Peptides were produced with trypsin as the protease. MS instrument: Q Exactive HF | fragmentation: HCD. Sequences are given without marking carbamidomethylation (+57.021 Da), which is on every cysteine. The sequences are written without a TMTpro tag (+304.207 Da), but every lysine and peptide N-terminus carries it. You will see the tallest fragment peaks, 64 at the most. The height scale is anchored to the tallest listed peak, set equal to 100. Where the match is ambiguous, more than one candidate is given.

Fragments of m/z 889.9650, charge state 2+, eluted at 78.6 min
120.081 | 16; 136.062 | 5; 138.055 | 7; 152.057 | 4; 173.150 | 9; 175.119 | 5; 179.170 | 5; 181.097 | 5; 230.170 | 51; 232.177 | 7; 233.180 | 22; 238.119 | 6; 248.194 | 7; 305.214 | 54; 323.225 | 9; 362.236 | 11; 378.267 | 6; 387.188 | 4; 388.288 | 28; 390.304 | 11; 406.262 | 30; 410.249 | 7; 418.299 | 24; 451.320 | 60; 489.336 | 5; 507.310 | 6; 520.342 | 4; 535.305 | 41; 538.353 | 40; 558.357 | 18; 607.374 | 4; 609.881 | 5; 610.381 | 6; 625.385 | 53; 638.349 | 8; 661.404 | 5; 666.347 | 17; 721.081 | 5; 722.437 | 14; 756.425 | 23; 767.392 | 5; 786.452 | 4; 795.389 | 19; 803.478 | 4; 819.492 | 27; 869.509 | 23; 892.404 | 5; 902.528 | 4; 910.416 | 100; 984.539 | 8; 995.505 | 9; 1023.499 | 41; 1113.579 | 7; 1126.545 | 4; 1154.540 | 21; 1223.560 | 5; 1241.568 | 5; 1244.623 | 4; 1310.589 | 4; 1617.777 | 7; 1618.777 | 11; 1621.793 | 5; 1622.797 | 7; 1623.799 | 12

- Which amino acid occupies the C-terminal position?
  Lysine (K).

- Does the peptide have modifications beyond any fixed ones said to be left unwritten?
  None to report.

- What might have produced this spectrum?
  {"TEMEDLMSSK": "near certain"}

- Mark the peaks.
  451.320 y1
538.353 y2
625.385 y3
756.425 y4
869.509 y5
984.539 y6
1113.579 y7
1244.623 y8
406.262 b1
535.305 b2
666.347 b3
795.389 b4
910.416 b5
1023.499 b6
1154.540 b7
1241.568 b8
520.342 y2-H2O
607.374 y3-H2O
892.404 b5-H2O
1223.560 b8-H2O
1310.589 b9-H2O
378.267 a1
507.310 a2
638.349 a3
767.392 a4
995.505 a6
1126.545 a7
305.214 cleaved tag

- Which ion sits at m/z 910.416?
  The ion b5 accounts for m/z 910.416: the first 5 residues (TEMED), charge 1+.

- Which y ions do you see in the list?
  y1, y2, y3, y4, y5, y6, y7 and y8.

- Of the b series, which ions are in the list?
  b1, b2, b3, b4, b5, b6, b7 and b8.